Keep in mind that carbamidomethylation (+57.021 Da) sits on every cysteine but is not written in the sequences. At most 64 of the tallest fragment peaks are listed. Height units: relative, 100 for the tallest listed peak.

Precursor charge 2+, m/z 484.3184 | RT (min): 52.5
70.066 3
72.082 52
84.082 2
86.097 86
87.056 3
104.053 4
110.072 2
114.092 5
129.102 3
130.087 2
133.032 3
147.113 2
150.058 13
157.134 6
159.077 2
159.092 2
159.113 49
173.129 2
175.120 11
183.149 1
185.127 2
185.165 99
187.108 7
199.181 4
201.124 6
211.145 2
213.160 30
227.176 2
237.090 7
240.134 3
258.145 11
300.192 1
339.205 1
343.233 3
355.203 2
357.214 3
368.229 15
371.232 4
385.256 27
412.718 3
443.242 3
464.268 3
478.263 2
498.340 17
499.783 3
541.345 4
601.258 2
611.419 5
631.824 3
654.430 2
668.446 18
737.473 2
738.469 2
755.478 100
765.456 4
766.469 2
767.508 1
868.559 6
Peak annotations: 70.066 imm(P), 72.082 imm(V), 86.097 imm(L/I), 173.129 int. LS-CO, 175.120 y(1), 183.149 int. IP-CO, 185.165 a(2), 199.181 int. LI-CO, 201.124 int. LS, 211.145 int. IP, 213.160 b(2), 227.176 int. LI, 240.134 int. LSG-H2O, 258.145 int. LSG, 300.192 b(3), 339.205 b(4)-H2O, 357.214 b(4), 368.229 y(3)-NH3, 371.232 int. LSGL, 385.256 y(3), 498.340 y(4), 611.419 y(5), 668.446 y(6), 737.473 y(7)-H2O, 755.478 y(7), 868.559 y(8)
Likeliest peptide: VLSGLIPLR, secure, 99%
Modifications: none
Molecular formula: C45H82N12O11
Calculated monoisotopic mass: 966.6226 Da
Intensity explained: 77%
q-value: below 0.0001
Source protein: ABC transporter ATP-binding protein (FRAAL1483, Q0RQN4)
Residues the ladder does not order: P7-L8

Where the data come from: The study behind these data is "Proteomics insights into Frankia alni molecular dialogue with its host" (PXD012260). The sample comes from Frankia alni ACN14a. Conditions of this sample: strain: ACN14a. The peptides come from proteins digested with trypsin. These spectra were measured on Q Exactive.